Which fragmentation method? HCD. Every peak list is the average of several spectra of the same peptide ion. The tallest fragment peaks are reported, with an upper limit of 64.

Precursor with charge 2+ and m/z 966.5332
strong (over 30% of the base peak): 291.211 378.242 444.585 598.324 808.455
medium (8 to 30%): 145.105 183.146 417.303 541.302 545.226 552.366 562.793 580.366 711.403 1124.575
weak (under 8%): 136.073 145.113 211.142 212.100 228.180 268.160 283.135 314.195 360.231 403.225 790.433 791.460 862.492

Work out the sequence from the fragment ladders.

Neutral precursor mass: 1931.052 Da, from m/z 966.5332 at charge 2+.

From the C-terminus, the y series, with water plus one proton (19.018) as its origin:
y1 291.211: +272.193 = K(+144.10)
y2 378.242: +87.031 = S
y3 541.302: +163.060 = Y
y4 598.324: +57.022 = G
y5 711.403: +113.079 = L/I
y6 808.455: +97.052 = P
MH+ - last y ion: 1123.60 = a gap that this step does not resolve

b series (read from the N-terminus; start 1.007, a proton):
b1 417.303: +416.296 = K(+144.10) with the terminal +144.10
b2 580.366: +163.063 = Y
b 791.460: +211.094 = a mass that would fit N + P
b 862.492: +71.032 = A
b 1124.575: +262.083 = a mass that would fit D + F, or M + M

Reading, N- to C-terminus: (+144.10)-K(+144.10)Y[gap 211.094]A[gap 262.083]PLGYSK(+144.10) (unresolved stretches are given as masses). L stands for leucine or isoleucine, which have the same mass.

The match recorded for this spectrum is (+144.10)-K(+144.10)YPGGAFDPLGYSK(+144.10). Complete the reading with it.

211.094 = PGG (calculated 211.096)
262.083 = FD (calculated 262.095)
Whole peptide: calculated 1931.052 Da, measured 1931.052.

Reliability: near certain
Fragment matches:
378.242  y2
808.455  y6
291.211  y1
598.324  y4
552.366  a2
562.793  b8++
417.303  b1
541.302  y3
545.226  internal-PGGAFD
580.366  b2
145.105  whole tag
183.146  internal-PL-CO
1124.575  b8
711.403  y5
268.160  internal-PLG
136.073  imm. Y
360.231  y2-H2O
791.460  b5
862.492  b6
283.135  internal-PGGA
212.100  internal-PGG
790.433  y6-H2O
211.142  internal-PL